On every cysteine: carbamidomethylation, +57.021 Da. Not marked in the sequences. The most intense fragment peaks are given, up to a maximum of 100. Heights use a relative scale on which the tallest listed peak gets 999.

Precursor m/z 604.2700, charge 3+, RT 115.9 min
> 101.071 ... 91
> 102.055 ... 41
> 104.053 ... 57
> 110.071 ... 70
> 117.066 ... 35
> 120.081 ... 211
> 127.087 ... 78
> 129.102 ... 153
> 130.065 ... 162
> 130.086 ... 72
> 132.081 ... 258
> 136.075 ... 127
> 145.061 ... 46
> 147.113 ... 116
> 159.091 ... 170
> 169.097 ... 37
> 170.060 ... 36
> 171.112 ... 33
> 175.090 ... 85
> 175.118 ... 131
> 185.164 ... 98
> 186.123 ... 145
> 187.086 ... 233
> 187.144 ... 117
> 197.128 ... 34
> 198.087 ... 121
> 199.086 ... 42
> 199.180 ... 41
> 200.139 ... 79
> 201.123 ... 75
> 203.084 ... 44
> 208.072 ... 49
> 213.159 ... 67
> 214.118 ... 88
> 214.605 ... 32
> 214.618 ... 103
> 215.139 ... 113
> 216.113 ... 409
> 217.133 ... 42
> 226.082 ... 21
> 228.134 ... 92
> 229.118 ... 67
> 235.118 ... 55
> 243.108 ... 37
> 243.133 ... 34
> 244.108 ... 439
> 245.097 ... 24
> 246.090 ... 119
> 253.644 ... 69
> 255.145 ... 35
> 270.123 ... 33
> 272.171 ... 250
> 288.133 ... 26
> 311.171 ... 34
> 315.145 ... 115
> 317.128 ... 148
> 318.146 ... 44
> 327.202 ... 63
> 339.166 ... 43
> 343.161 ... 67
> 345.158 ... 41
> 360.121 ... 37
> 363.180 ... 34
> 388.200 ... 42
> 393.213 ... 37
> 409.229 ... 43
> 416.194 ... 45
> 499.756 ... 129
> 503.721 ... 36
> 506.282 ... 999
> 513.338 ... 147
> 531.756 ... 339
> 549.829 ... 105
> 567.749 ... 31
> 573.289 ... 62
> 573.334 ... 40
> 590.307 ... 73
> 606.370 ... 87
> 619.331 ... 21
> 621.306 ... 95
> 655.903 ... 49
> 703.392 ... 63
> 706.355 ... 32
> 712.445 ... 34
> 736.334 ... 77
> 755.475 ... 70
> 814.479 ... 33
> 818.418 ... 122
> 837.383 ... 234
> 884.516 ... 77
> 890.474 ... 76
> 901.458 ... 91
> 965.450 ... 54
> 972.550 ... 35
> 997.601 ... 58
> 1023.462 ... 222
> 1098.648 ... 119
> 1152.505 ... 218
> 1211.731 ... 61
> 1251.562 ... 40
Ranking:
1) GWAMNVEWTDDPHPR (prob. 0.99)
Mods: none | Molecular formula: C80H111N23O24S | Error: -0.6 ppm | Intensity explained: 41% | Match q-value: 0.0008 | Precursor neutral mass: 1809.788 Da
Annotated peaks: 175.12 [y1], 272.17 [y2], 409.23 [y3], 506.28 [y4], 253.64 [y4(2+)], 621.31 [y5], 736.33 [y6], 837.38 [y7], 1023.46 [y8], 1152.51 [y9], 1251.56 [y10], 244.11 [b2], 315.15 [b3], 255.15 [y2-NH3], 503.72 [y8-NH3(2+)], 567.75 [y9-H2O(2+)], 216.11 [a2], 317.13 [internal AMN], 343.16 [internal NVE], 345.16 [internal MNV], 416.19 [internal AMNV], 102.06 [imm. E], 104.05 [imm. M], 110.07 [imm. H], 159.09 [imm. W]

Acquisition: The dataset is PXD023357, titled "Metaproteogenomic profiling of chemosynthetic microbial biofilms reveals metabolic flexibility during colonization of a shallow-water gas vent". The sample: organism: microbial mat metagenome (Epsilon- and Gammaproteobacteria); material: filamentous microbial biofilm; setting: shallow-water marine gas vent, about 3 m depth; extract: total protein, Laemmli buffer and urea, in-gel trypsin digest; method: label-free nanoLC-MS/MS, C18, Q Exactive HF, data-dependent acquisition. The digesting enzyme was trypsin.